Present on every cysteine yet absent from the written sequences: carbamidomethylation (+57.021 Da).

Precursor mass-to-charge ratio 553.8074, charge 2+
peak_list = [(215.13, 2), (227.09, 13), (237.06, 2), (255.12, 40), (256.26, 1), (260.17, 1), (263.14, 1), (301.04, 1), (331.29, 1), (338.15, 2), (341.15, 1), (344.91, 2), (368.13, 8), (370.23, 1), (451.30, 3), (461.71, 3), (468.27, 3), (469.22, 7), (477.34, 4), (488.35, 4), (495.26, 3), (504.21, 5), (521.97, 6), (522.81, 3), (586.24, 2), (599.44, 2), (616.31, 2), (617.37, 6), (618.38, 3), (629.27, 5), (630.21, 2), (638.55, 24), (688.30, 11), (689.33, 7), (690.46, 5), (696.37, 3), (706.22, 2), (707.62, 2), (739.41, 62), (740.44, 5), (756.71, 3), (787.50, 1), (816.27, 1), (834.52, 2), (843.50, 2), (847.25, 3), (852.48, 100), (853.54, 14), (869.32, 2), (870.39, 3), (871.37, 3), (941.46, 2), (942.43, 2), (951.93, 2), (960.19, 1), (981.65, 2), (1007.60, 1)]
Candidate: [Delta:H(2)C(2)]-VEITSSGFIK
Match probability: 30%
Neutral mass: 1105.600 Da
Peak annotations:
227.09 a2+
255.12 b2+
260.17 y2+
368.13 b3+
451.30 b4-H2O+
469.22 b4+
638.55 y6+
739.41 y7+
740.44 y7+ M+1
834.52 y8-H2O+
852.48 y8+
853.54 y8+ M+1

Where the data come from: Sampled organism(s): Bacillus subtilis subsp. subtilis str. 168. The sample: strain: 168; material: cells; medium: LB; extract: anti-FLAG affinity pull-down, in-gel tryptic digest. Proteins were cut into peptides with trypsin. Instrument: Q Exactive Plus. Fragment m/z values are accurate only to about 0.5.